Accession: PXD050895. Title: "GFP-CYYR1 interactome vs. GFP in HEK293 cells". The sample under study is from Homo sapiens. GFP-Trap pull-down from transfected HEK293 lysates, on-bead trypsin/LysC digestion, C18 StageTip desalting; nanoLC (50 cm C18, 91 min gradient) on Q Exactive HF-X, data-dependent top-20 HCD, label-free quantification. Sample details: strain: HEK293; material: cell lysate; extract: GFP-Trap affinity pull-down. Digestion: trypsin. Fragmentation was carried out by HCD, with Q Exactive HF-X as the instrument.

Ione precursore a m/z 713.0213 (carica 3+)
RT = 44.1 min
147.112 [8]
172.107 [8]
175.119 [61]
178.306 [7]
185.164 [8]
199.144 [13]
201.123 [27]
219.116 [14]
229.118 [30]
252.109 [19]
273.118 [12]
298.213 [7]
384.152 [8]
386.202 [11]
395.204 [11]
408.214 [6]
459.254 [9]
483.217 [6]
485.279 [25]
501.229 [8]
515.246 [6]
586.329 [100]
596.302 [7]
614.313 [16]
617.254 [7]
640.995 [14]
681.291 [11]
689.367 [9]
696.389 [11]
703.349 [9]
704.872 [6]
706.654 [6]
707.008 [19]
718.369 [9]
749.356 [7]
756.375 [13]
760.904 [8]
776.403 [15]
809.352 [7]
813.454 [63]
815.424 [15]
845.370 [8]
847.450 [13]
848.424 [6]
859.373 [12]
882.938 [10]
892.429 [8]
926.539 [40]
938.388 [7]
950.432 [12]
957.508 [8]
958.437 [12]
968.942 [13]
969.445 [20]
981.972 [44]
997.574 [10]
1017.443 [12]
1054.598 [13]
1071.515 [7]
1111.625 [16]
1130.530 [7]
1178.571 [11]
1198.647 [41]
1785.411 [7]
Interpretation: SEREDEVLLVSSSRYPDR (0.90)
Backbone bonds with an ion: 8 of 17 | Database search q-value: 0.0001 | Measured neutral mass: 2136.042 Da | Residues whose order the peaks leave open: S1-E2, E4-D5, V10-D17
Annotation:
175.12  y1
273.12  y2-NH3
617.25  b5
641.00  y16³⁺
696.39  y12²⁺
707.01  p-H2O³⁺
760.90  y13²⁺
845.37  b7
882.94  y15²⁺
950.43  y8-NH3
958.44  b8
981.97  b17²⁺
1071.52  b9